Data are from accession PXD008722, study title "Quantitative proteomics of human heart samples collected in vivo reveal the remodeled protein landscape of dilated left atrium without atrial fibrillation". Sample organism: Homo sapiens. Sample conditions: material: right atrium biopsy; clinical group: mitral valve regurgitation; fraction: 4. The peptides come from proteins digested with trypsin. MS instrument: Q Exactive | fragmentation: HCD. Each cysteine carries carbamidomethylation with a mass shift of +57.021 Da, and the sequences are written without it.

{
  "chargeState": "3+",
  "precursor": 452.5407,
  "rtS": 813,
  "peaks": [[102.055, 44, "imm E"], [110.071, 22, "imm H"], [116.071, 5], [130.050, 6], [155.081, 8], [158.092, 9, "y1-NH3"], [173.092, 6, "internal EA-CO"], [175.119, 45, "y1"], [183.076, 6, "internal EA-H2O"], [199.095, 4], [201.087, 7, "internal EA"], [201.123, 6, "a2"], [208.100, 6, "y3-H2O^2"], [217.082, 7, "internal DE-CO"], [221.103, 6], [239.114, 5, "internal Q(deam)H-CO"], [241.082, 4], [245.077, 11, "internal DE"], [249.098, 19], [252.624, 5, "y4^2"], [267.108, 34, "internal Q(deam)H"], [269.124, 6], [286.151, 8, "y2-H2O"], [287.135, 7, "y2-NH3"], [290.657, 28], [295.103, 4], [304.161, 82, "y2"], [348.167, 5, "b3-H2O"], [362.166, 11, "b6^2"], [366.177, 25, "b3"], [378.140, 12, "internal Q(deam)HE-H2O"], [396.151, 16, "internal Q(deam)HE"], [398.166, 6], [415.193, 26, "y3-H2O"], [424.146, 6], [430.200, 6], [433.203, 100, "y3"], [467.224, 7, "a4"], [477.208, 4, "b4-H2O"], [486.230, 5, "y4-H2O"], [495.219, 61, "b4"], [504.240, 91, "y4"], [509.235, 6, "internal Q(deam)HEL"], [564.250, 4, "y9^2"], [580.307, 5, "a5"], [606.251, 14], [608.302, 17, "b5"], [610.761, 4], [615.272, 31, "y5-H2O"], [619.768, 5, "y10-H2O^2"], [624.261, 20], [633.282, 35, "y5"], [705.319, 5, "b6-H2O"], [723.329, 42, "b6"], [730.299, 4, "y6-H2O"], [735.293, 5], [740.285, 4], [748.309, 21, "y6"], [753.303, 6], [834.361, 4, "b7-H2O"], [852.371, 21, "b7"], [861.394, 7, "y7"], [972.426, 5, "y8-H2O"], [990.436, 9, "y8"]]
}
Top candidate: VQ(deam)HELDEAEER - probable
Mods: deamidation on Q2
Molecular formula: C55H86N16O24
Calculated mass: 1354.6001 Da
Precursor error: +0.1 ppm
Share of listed intensity explained: 85%
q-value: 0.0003
Precursor neutral mass: 1354.600 Da